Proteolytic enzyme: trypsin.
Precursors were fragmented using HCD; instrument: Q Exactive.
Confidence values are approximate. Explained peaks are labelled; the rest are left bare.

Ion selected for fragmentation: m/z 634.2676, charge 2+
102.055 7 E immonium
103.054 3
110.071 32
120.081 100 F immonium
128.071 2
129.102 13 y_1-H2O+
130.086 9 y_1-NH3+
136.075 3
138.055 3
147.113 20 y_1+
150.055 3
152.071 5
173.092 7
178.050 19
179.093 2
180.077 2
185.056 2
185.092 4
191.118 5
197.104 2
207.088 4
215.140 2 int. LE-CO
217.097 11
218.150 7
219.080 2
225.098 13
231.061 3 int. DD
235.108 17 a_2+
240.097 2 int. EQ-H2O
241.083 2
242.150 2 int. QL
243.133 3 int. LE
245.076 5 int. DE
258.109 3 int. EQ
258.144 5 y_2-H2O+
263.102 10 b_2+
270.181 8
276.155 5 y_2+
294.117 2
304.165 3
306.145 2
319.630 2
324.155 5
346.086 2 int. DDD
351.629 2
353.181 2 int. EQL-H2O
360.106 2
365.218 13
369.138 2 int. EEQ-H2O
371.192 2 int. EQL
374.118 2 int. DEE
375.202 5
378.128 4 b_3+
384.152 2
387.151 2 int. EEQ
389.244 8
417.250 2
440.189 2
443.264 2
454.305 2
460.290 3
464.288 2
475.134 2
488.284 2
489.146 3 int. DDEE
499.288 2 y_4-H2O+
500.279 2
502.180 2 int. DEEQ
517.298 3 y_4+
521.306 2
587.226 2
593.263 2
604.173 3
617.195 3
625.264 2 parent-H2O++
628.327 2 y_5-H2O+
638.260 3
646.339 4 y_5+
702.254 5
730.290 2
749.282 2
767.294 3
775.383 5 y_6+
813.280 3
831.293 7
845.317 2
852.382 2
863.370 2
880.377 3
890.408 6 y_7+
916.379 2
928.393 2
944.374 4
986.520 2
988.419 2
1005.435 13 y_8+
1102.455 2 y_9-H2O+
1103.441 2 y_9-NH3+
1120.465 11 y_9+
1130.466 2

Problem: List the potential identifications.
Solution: FDDDEEQLEK (0.99)

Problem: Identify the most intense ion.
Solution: What appears at m/z 120.081 is F immonium, namely the immonium ion of phenylalanine.

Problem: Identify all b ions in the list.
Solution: b2 and b3.

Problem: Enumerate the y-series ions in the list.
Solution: y1, y2, y4, y5, y6, y7, y8 and y9.

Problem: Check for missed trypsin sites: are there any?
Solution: Missed sites: 0.